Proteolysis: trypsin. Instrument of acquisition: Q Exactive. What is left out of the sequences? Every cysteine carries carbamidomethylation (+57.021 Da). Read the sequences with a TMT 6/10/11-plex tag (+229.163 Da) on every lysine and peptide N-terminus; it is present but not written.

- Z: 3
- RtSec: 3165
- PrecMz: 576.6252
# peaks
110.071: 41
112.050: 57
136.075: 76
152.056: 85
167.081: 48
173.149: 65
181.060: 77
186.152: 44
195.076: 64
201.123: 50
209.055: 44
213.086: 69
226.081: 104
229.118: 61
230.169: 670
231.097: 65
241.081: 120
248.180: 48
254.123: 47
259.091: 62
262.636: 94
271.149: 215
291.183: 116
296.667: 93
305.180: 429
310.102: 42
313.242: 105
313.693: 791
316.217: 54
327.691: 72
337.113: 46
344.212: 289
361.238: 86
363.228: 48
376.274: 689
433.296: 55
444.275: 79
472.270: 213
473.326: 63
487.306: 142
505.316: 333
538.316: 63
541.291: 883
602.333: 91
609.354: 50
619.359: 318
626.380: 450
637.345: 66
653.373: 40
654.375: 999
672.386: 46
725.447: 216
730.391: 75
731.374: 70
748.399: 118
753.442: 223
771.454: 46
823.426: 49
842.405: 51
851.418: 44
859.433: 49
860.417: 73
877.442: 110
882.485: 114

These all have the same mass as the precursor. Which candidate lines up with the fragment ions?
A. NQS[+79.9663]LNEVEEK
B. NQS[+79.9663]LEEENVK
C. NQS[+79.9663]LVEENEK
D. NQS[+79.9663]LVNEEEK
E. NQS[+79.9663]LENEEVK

Choice C (NQS[+79.9663]LVEENEK). Matched ions (b and y): 4 for A, 3 for B, 8 for C, 6 for D and 3 for E.

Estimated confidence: confident
Assignments:
201.123: int. VE-CO
229.118: int. VE
230.169: whole tag
231.097: int. EE-CO
241.081: int. EE-H2O
259.091: int. EE
316.217: a1
344.212: b1
376.274: y1
444.275: a2
472.270: b2
487.306: y2-H2O
505.316: y2
541.291: b3-H3PO4
602.333: y3-NH3
619.359: y3
654.375: b4-H3PO4
730.391: y4-H2O
731.374: y4-NH3
748.399: y4
753.442: b5-H3PO4
823.426: a5
851.418: b5
859.433: y5-H2O
860.417: y5-NH3
877.442: y5
882.485: b6-H3PO4